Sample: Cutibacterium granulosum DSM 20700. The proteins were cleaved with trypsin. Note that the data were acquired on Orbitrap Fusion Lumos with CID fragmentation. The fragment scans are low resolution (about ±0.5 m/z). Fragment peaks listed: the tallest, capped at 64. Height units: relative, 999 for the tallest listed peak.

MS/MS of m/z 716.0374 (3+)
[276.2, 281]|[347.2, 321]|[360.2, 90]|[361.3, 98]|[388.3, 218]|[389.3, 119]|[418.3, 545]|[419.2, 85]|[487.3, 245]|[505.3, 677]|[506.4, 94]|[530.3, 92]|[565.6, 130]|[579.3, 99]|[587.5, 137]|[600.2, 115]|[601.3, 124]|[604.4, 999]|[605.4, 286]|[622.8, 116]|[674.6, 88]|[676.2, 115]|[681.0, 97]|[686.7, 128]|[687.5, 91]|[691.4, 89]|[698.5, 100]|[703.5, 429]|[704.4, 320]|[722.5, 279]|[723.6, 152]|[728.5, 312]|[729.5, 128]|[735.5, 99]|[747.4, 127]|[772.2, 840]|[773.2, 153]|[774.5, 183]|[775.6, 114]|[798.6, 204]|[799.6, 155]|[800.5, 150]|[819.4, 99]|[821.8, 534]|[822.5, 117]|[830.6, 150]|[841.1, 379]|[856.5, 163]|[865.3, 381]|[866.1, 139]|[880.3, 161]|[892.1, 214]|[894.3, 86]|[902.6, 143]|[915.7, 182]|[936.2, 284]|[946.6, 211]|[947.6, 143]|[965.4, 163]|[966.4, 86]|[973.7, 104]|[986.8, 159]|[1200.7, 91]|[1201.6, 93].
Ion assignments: y2 = 276.2, y3 = 347.2, b3 = 360.2, y4 = 418.3, y4 13C = 419.2, y10^2 or y5-H2O = 487.3, y5 = 505.3, y5 13C = 506.4, b11^2 = 587.5, y6 = 604.4, y6 13C = 605.4, b12^2 = 622.8, y7 = 703.5, b14^2 = 722.5, b7 = 747.4, b15^2 = 772.2, y8 = 774.5, y8 13C = 775.6, b16^2 = 821.8, b17^2 = 865.3, y18^2 = 894.3, y9 = 902.6, b19^2 = 936.2, y10 = 973.7, b20^2 = 986.8, y12 = 1200.7
Match: DLMSTQAAQNLAQAVVSAATR [secure, 99%]
PTMs: none; Formula: C88H152N28O32S; Monoisotopic mass: 2145.0848 Da; Precursor error: +2.6 ppm; Matched intensity: 57%; Backbone bonds with an ion: 13 of 20; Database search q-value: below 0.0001; Observed mass: 2145.090 Da; Order taken from the database: D1-M3, S4-A7, A8-Q9, N10-L11